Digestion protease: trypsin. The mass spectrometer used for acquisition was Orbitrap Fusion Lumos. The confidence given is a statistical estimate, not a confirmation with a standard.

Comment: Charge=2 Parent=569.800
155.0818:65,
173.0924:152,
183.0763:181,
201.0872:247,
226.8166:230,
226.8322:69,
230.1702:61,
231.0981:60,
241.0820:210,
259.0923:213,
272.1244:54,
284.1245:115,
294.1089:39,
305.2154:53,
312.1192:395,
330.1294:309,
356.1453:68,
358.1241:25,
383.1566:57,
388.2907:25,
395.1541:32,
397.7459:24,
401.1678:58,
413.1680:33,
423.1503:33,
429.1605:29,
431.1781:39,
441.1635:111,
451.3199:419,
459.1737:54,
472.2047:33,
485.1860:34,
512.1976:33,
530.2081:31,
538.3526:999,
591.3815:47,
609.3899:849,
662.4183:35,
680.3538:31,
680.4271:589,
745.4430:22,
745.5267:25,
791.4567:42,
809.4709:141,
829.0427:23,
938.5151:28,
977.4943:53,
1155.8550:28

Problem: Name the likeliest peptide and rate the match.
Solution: EAEEAASK[+304.2071] 0.99

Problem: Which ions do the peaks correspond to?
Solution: 173.0924 is a2+, 183.0763 is b2-H2O+, 201.0872 is b2+, 231.0981 is internal EE-CO, 241.0820 is internal EE-H2O, 259.0923 is internal EE, 272.1244 is internal EAA, 305.2154 is whole tag, 312.1192 is b3-H2O+, 330.1294 is b3+, 401.1678 is internal AEEA, 431.1781 is a4+, 441.1635 is b4-H2O+, 451.3199 is y1+, 459.1737 is b4+, 512.1976 is b5-H2O+, 530.2081 is b5+, 538.3526 is y2+, 591.3815 is y3-H2O+, 609.3899 is y3+, 662.4183 is y4-H2O+, 680.4271 is y4+, 791.4567 is y5-H2O+, 809.4709 is y5+, 938.5151 is y6+